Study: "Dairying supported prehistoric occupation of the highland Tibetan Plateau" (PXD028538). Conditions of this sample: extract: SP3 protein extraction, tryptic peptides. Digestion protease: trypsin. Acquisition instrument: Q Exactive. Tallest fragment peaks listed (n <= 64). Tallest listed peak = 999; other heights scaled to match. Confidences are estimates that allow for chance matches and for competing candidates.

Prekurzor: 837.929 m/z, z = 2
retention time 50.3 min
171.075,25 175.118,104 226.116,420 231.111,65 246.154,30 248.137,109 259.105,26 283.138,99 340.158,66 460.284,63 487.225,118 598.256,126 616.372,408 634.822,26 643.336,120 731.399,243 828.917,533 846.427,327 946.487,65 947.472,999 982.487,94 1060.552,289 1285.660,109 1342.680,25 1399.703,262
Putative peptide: QFGGPQITN(deam)DGVTIAR, probability 99%
Modified residues: deamidation on N9
Chemical formula: C72H115N21O25
Monoisotopic mass: 1673.8373 Da
Explained intensity: 95%
Observed mass: 1673.843 Da
Identified fragments: {"175.118": "y1", "246.154": "y2", "460.284": "y4", "616.372": "y6", "731.399": "y7", "846.427": "y8", "947.472": "y9", "1060.552": "y10", "1285.660": "y12", "643.336": "y12^2", "1342.680": "y13", "1399.703": "y14", "487.225": "b5", "634.822": "y12-17^2", "259.105": "b2-17", "598.256": "b6-17", "248.137": "a2", "828.917": "precursor-18^2", "226.116": "internal-PQ", "283.138": "internal-GPQ", "340.158": "internal-GGPQ"}